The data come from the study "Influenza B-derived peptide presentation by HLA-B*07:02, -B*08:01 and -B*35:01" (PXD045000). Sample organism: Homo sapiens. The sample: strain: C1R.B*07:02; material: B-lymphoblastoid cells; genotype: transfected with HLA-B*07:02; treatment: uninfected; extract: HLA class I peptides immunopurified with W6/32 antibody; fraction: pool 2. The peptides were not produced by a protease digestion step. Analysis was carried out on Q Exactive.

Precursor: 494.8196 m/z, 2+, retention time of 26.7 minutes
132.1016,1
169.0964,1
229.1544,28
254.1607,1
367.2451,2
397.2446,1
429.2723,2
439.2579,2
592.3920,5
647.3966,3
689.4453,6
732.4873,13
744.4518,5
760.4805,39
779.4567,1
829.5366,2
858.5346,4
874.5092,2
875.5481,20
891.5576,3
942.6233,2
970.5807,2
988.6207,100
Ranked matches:
1. IPRPKPAPL (prob. 99%)
Elemental formula: C47H81N13O10 | Theoretical neutral mass: 987.6229 Da | Mass error: +1.7 ppm | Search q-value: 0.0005 | Organism: Homo sapiens | Observed mass: 987.625 Da | Residues the ladder does not order: P2-R3, P4-K5
Peak annotations: y1 (132.1016), PA internal (169.0964), y2 (229.1544), PR internal (254.1607), b3 (367.2451), y4 (397.2446), b8++ (429.2723), b5 (592.3920), PRPKPA internal (647.3966), b6 (689.4453), a7 (732.4873), b7 (760.4805), y8 (875.5481)